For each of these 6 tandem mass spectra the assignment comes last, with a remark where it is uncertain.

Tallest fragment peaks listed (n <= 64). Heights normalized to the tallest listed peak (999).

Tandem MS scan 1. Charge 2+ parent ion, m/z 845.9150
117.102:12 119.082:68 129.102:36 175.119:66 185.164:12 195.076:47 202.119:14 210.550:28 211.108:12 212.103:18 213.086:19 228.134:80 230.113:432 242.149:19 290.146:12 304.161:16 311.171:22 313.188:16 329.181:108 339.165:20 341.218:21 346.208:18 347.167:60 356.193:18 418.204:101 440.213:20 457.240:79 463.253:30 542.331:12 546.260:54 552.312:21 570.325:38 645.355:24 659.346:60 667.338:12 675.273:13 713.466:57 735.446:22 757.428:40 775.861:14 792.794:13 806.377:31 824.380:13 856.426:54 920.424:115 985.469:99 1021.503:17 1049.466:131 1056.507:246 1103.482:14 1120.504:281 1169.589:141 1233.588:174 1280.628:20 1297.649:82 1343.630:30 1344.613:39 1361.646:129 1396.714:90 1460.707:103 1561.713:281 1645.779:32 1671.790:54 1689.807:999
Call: TQVQLAENM(+15.99)LQAGDR isolated at M+1
Confidence: 0.99
Also possible: none
Explained intensity: 61%
Residues whose order the peaks leave open: T1-Q2
Fragment matches: 175.119 is y1 +R; 290.146 is y2 +D; 347.167 is y3 +G; 418.204 is y4 +A; 546.260 is y5 +Q; 659.346 is y6 +L; 806.377 is y7 +M(+15.99); 920.424 is y8 +N; 1049.466 is y9 +E; 1120.504 is y10 +A; 1233.588 is y11 +L; 1361.646 is y12 +Q; 1460.707 is y13 +V; 230.113 is b2 +TQ; 329.181 is b3 +V; 457.240 is b4 +Q; 570.325 is b5 +L; 856.426 is y8-CH4SO; 985.469 is y9-CH4SO; 1056.507 is y10-CH4SO; 1103.482 is y10-NH3; 1169.589 is y11-CH4SO; 1297.649 is y12-CH4SO; 1343.630 is y12-H2O; 1344.613 is y12-NH3; 1396.714 is y13-CH4SO; 212.103 is b2-H2O; 213.086 is b2-NH3; 311.171 is b3-H2O; 440.213 is b4-NH3; 552.312 is b5-H2O; 202.119 is a2; 542.331 is a5; 228.134 is internal QV; 242.149 is internal QL; 313.188 is internal QLA; 341.218 is internal VQL; 356.193 is internal QVQ

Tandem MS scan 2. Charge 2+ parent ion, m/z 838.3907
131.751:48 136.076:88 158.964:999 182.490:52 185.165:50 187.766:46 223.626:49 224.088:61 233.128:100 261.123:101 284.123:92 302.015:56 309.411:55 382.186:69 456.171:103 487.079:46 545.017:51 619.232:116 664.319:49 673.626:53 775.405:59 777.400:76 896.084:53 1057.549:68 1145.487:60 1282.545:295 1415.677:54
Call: YPADGDPGQPFHLVY
Confidence: 0.80
Also possible: none
Fragment matches: 775.405 is y6; 1057.549 is y9 +PGQ; 1415.677 is y13; 261.123 is b2 +YP; 619.232 is b6; 1145.487 is b11; 1282.545 is b12 +H; 233.128 is a2; 284.123 is internal PAD; 382.186 is internal PFH; 456.171 is internal PADGD; 664.319 is internal PGQPFH; 136.076 is immonium Y

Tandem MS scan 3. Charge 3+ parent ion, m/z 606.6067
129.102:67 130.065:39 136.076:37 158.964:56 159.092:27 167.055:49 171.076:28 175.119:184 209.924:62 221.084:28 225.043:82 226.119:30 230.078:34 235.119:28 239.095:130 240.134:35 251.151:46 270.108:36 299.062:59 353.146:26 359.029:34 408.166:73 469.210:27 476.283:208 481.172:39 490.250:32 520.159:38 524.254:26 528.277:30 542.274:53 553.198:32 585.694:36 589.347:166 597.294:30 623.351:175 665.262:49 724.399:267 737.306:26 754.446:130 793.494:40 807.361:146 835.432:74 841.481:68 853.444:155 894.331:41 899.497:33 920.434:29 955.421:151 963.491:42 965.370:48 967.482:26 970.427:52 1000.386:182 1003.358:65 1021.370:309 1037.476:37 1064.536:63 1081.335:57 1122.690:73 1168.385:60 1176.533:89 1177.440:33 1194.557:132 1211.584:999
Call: NDPHGDSNGAETFTSIR
Confidence: 0.90
Also possible: none
Explained intensity: 23%
Peptide ends: one end was not made by the enzyme
Residues whose order the peaks leave open: N1-D2, P3-G9, T14-I16
Fragment matches: 175.119 is y1 +R; 476.283 is y4 +TSI; 623.351 is y5 +F; 724.399 is y6 +T; 853.444 is y7 +E; 230.078 is b2 +ND; 894.331 is b9; 965.370 is b10 +A; 835.432 is y7-H2O; 963.491 is y9-H2O; 1177.440 is b12-H2O

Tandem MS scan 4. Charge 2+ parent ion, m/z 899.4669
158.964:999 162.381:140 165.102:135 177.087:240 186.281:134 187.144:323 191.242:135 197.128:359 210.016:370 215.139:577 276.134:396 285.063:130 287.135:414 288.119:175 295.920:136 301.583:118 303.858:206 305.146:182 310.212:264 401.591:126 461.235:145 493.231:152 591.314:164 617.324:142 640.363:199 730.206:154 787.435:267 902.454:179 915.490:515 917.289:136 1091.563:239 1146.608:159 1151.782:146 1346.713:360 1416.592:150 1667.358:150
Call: LTLTYDPVKDSLFQSA
Confidence: 0.90
Also possible: none
Explained intensity: 43%
Peptide ends: one end was not made by the enzyme
Residues whose order the peaks leave open: L1-T2, L3-D6, P7-D10, S15-A16
Fragment matches: 177.087 is y2 +SA; 305.146 is y3 +Q; 1091.563 is y10; 215.139 is b2 +LT; 1146.608 is b10; 617.324 is b11++ +S; 1346.713 is b12 +L; 287.135 is y3-H2O; 288.119 is y3-NH3; 197.128 is b2-H2O; 310.212 is b3-H2O; 187.144 is a2; 493.231 is internal LTYD; 640.363 is internal PVKDSL

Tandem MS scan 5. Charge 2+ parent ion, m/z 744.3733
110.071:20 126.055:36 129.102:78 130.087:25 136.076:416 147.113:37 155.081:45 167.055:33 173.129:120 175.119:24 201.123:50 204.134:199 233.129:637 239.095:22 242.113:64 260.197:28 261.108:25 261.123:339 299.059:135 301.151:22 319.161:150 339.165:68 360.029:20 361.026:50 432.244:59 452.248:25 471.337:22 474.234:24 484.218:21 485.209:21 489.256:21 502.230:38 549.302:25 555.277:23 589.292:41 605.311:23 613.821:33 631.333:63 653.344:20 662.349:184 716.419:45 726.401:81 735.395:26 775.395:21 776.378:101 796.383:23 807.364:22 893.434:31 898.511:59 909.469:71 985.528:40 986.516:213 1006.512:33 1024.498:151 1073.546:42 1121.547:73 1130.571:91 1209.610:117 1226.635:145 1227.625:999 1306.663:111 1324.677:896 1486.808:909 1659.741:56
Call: YPPGSPISQELN(+0.98)GK
Confidence: 0.99
Also possible: none
Explained intensity: 66%
Residues whose order the peaks leave open: P6-I7, S8-E10
Fragment matches: 147.113 is y1 +K; 204.134 is y2 +G; 319.161 is y3 +N(+0.98); 432.244 is y4 +L; 776.378 is y7 +SQE; 986.516 is y9 +PI; 1073.546 is y10 +S; 1130.571 is y11 +G; 1227.625 is y12 +P; 1324.677 is y13 +P; 261.123 is b2 +YP; 502.230 is b5 +PGS; 129.102 is y1-H2O; 130.087 is y1-NH3; 301.151 is y3-H2O; 1209.610 is y12-H2O; 605.311 is y12-H2O++; 1306.663 is y13-H2O; 484.218 is b5-H2O; 233.129 is a2; 474.234 is a5; 155.081 is internal PG; 173.129 is internal IS-CO; 201.123 is internal IS; 242.113 is internal PGS; 339.165 is internal PPGS; 452.248 is internal PGSPI; 549.302 is internal PPGSPI; 555.277 is internal PISQE; 136.076 is immonium Y

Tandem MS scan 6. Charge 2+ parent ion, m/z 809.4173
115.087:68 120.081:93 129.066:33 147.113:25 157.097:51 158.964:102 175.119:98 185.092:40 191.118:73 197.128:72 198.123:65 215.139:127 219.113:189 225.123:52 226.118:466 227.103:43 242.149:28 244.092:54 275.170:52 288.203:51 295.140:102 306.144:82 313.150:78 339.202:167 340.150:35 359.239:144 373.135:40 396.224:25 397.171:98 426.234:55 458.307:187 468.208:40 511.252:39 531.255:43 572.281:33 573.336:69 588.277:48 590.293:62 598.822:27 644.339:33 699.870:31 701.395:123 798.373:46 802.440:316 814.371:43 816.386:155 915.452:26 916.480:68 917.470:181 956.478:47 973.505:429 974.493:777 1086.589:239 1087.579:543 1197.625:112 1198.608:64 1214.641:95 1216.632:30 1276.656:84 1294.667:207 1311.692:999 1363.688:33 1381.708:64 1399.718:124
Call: FASPQLGNTQDVALR isolated at M+1
Confidence: 0.70
Also possible: FASPQLGN(+0.98)TQDVALR (0.15)
A deamidated peptide is hard to tell from a heavier isotope of the unmodified one.
Fragment matches under the best match: 175.119 is y1 +R; 288.203 is y2 +L; 359.239 is y3 +A; 458.307 is y4 +V; 573.336 is y5 +D; 701.395 is y6 +Q; 802.440 is y7 +T; 916.480 is y8 +N; 973.505 is y9 +G; 1086.589 is y10 +L; 1214.641 is y11 +Q; 1311.692 is y12 +P; 699.870 is y13++ +S; 219.113 is b2 +FA; 306.144 is b3 +S; 531.255 is b5 +PQ; 644.339 is b6 +L; 956.478 is y9-NH3; 1197.625 is y11-NH3; 598.822 is y11-H2O++; 1294.667 is y12-NH3; 1381.708 is y13-NH3; 798.373 is b8-NH3; 191.118 is a2; 157.097 is internal SP-CO; 185.092 is internal SP; 198.123 is internal PQ-CO; 226.118 is internal PQ; 242.149 is internal QL; 244.092 is internal QD; 295.140 is internal SPQ-H2O; 313.150 is internal SPQ; 339.202 is internal PQL; 396.224 is internal PQLG; 426.234 is internal SPQL; 120.081 is immonium F

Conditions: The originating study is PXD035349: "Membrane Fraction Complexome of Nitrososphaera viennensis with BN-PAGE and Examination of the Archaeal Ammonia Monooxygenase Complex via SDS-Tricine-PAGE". Source species: Nitrososphaera viennensis EN76. Membrane fractions were isolated by ultracentrifugation, solubilised with DDM and separated by 3-12% BN-PAGE or 15% SDS-Tricine-PAGE. Gel bands were reduced, alkylated and digested with trypsin, chymotrypsin or GluC, then desalted on C18 StageTips. Analysis by nanoLC-MS/MS on a Q Exactive HF-X with HCD. The protein sample was treated with trypsin for digestion. Multiply charged fragments may be listed at their singly charged m/z, since the data were charge-deconvoluted.